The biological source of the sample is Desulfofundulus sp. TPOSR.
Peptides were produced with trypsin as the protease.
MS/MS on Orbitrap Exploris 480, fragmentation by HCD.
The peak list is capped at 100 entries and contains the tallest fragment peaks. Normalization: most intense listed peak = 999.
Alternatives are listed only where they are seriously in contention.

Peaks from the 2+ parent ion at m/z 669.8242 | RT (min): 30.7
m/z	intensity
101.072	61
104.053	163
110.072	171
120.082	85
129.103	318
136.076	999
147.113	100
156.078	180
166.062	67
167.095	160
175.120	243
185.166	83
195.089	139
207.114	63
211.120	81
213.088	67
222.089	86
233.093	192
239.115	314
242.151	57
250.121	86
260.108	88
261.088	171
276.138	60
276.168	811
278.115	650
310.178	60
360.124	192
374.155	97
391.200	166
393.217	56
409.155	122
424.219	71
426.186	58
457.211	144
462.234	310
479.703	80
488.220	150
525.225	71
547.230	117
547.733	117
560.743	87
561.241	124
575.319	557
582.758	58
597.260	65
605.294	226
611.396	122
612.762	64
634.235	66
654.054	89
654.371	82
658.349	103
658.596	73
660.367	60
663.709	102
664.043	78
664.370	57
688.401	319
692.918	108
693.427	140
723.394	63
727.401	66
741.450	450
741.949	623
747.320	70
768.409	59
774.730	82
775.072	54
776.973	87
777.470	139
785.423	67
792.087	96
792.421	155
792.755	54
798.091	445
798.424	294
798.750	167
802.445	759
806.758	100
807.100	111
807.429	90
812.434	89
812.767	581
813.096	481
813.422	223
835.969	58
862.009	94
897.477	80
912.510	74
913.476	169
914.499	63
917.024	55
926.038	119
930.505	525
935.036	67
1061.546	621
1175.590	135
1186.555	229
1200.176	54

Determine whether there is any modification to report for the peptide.
Modifications to report: none.

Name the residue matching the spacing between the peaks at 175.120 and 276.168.
Observed difference: 101.048. Matching residue: threonine (T). Residue mass: 101.048.

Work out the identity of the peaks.
* 175.12 = y1
* 276.17 = y2
* 391.20 = y3
* 462.23 = y4
* 575.32 = y5
* 688.40 = y6
* 802.45 = y7
* 930.51 = y8
* 1061.55 = y9
* 1175.59 = y10
* 278.12 = b2
* 409.16 = b3
* 785.42 = y7-17
* 393.22 = y7-17^2+
* 913.48 = y8-17
* 261.09 = b2-17
* 634.24 = b5-17
* 747.32 = b6-17
* 250.12 = a2
* 260.11 = int MQ
* 101.07 = immonium Q
* 104.05 = immonium M
* 136.08 = immonium Y

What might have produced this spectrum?
YNMQNLLADTR
ID confidence: 0.90
Runners-up: none close